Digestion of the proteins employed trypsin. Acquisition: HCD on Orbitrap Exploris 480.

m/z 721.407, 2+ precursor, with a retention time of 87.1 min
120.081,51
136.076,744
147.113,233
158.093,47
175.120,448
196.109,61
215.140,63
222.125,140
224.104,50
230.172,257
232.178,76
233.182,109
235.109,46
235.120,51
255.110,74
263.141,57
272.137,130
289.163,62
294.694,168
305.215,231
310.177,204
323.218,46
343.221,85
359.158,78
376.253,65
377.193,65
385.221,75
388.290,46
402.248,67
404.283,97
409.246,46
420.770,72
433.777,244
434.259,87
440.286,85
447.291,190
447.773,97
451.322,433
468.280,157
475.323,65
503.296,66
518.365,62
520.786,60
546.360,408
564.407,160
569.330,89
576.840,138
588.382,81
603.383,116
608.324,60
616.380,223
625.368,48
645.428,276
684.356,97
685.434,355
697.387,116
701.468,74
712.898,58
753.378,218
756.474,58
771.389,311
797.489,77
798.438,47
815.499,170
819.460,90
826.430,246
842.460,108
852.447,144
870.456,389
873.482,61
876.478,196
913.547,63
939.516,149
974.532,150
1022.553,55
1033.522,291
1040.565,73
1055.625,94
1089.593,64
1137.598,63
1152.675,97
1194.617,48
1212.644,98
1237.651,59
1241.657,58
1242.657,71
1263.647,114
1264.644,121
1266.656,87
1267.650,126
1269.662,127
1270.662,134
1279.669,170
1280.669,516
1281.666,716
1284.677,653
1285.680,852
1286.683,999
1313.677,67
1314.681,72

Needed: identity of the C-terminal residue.
That is arginine (R).

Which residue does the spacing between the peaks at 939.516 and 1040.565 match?
Delta = 101.049; match: threonine (T) (residue mass 101.048).

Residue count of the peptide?
It contains 9 residues.

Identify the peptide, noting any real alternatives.
1. [TMTpro]-YTQELTLNR | 99%

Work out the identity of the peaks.
Imm-Y (136.076); y1 (175.120); b4 (826.430); cleaved tag (305.215); y5 (616.380); b1 (468.280); y8 (974.532); b5 (939.516); y2-NH3 (272.137); b3 (697.387); b2 (569.330); a1 (440.286); y3-NH3 (385.221); b6 (1040.565); y3 (402.248); y4 (503.296); y2 (289.163); y7 (873.482); precursor-NH3 2+ (712.898); b6-H2O (1022.553); a4 (798.438); y1-NH3 (158.093)

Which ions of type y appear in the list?
y1, y2, y3, y4, y5, y7 and y8.

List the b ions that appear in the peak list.
b1, b2, b3, b4, b5 and b6.

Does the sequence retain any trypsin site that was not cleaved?
Missed cleavages: none.